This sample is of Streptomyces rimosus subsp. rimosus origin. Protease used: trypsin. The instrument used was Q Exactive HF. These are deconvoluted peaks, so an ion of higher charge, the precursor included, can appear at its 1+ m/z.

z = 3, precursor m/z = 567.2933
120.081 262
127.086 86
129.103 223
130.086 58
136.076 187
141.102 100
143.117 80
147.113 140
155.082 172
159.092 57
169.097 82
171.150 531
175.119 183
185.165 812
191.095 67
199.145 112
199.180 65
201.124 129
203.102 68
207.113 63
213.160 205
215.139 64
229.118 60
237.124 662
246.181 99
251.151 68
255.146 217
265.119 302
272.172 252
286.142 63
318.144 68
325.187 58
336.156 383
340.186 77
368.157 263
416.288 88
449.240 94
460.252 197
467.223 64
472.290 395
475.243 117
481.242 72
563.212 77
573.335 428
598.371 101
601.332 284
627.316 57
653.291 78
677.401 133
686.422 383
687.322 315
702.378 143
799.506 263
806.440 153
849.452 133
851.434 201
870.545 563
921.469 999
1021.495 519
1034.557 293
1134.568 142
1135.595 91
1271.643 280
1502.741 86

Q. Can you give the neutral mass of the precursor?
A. Computed: 1698.858 Da. Method: (m/z − 1.00728) × 3.

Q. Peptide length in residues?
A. Residues: 15.

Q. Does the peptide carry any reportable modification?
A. No reportable modification.

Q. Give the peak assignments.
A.
  120.081 imm. F
  171.150 a2
  175.119 y1
  199.145 b2
  255.146 y2-NH3
  272.172 y2
  286.142 internal LGD
  368.157 internal TEH
  467.223 internal VTEH
  472.290 y4
  481.242 internal TEHL
  601.332 y5
  627.316 y11-H2O++
  702.378 y6
  849.452 y7
  851.434 b8
  1021.495 y9
  1134.568 y10
  1271.643 y11

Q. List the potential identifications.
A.
1. VVTEHLGDFTESLPR - 0.99